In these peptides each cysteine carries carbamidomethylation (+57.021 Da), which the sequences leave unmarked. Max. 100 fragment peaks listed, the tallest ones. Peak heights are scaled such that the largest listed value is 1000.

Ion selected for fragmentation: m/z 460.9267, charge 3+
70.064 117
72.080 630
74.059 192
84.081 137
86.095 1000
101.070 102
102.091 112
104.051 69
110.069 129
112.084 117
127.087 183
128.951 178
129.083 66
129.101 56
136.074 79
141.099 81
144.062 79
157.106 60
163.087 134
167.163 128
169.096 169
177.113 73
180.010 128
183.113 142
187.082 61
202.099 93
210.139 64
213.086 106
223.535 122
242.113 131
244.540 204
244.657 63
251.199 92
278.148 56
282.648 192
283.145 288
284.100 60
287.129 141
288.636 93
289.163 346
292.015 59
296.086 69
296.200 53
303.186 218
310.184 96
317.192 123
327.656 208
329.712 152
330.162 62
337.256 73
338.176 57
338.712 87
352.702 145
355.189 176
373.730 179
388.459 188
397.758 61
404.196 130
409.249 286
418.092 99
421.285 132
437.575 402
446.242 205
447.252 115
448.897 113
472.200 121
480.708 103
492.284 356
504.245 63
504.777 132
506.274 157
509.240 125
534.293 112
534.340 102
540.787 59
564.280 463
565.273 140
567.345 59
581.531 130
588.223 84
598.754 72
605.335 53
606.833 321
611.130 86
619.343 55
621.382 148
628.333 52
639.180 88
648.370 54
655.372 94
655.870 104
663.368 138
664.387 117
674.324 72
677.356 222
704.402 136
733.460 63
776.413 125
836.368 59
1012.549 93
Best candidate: APSLHVVLPEYR (prob. 99%)
Chemical formula: C64H101N17O17 | Calculated monoisotopic mass: 1379.7561 Da | Bond coverage: 8 of 11 | Protein's organism: Haloferax mediterranei | Observed mass: 1379.758 Da | Order taken from the database: S3-L4, P9-E10, Y11-R12
Peak identities: 86.095 [imm(L/I)], 72.080 [imm(V)], 564.280 [y4], 606.833 [y10^2], 409.249 [b8^2], 677.356 [y5], 282.648 [y4^2], 169.096 [b2], 506.274 [b5], 352.702 [b7^2], 704.402 [b7], 110.069 [imm(H)], 776.413 [y6], 70.064 [imm(P)], 655.870 [y11^2 M+1], 655.372 [y11^2], 1012.549 [y8], 141.099 [a2], 136.074 [imm(Y)], 157.106 [y1-H2O], 338.176 [y2], 605.335 [b6]

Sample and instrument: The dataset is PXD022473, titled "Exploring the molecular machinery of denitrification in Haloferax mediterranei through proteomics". The sample was prepared from Haloferax mediterranei ATCC 33500. Sample details: strain: R-4 (ATCC 33500); material: membrane fraction (detergent micelles); genotype: wild type; treatment: anaerobic with 50 mM nitrate (denitrifying); time: 6 days anaerobic incubation; medium: 20% salt water with 0.5% yeast extract; extract: Triton X-100 solubilised membrane proteins; method: reversed-phase peptide LC, positive ESI QTOF, Auto MS/MS. Digestion of the proteins employed trypsin. Precursor fragmentation: CID.